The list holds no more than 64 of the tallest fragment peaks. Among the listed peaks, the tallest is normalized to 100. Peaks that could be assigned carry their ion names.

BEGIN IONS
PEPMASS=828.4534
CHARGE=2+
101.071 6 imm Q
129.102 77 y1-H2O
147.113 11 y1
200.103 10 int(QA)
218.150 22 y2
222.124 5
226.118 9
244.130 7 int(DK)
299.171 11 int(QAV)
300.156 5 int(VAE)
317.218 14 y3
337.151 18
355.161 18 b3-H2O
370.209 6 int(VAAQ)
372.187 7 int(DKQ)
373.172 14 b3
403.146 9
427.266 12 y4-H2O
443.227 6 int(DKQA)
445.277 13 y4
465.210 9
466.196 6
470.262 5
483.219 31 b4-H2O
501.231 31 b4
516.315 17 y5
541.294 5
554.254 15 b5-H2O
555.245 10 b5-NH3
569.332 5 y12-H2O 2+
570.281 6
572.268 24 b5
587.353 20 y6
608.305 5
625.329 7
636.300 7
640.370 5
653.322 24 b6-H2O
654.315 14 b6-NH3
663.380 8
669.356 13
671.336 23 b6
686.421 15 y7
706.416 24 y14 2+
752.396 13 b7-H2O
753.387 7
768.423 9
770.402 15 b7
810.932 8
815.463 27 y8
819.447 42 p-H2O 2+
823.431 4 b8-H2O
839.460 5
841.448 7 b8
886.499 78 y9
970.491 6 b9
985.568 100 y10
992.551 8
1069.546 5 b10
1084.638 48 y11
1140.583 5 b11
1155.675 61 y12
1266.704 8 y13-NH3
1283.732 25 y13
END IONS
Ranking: {"EDKQAVVAEVAAQVAK": "very strong, 99%"}
PTMs: none; Backbone bonds with an ion: 14 of 15; Protein match: Large ribosomal subunit protein uL10 (rplJ, Q2SU17); Location: 6-21; Taxon: Burkholderia thailandensis; Precursor neutral mass: 1654.892 Da; Residues the ladder does not order: E1-D2

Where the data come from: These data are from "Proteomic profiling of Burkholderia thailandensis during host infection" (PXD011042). The study's record names Homo sapiens and Burkholderia thailandensis. Recorded for this sample: extract: total lysate (input); fraction: gel band 10. Proteolytic enzyme: trypsin. Data were collected on Q Exactive.